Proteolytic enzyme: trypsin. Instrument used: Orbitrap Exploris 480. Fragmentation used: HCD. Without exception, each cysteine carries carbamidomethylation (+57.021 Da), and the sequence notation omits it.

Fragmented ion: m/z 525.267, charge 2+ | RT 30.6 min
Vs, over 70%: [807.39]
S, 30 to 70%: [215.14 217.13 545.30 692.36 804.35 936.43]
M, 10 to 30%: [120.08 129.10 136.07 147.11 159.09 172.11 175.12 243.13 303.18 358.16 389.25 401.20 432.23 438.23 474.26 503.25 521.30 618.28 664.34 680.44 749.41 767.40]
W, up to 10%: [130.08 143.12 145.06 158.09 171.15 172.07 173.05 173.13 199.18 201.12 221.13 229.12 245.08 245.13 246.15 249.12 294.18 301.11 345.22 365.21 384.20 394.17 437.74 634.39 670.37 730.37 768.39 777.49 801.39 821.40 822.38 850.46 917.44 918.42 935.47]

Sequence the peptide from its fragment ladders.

Neutral precursor mass: 1048.519 Da, from m/z 525.267 at charge 2+.

Reading from the C-terminal end, the y series starts at water plus a proton (19.018):
y1 175.12: +156.10 = R
y2 246.15: +71.03 = A
y3 345.22: +99.07 = V
y4 474.26: +129.04 = E
y5 545.30: +71.04 = A
y6 692.36: +147.06 = F
y7 807.39: +115.03 = D
y8 936.43: +129.04 = E
Between the last y ion and the whole peptide (MH+): 113.10 = L/I

b-ion series, N-terminus onward, starting at 1.007 (a proton):
b2 243.13: +242.12 = possibly E + L/I, or K + N (order not shown)
b3 358.16: +115.03 = D

Peptide matched to the spectrum: LEDFAEVAR, computed mass 1048.519 Da. The ladders do not distinguish L from I.

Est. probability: 0.99
Ion assignments: 175.12 = y(1); 246.15 = y(2); 345.22 = y(3); 474.26 = y(4); 545.30 = y(5); 692.36 = y(6); 807.39 = y(7); 936.43 = y(8); 243.13 = b(2); 358.16 = b(3); 158.09 = y(1)-NH3; 918.42 = y(8)-H2O; 215.14 = a(2); 201.12 = int(EV-CO); 229.12 = int(EV); 245.08 = int(ED); 120.08 = immonium F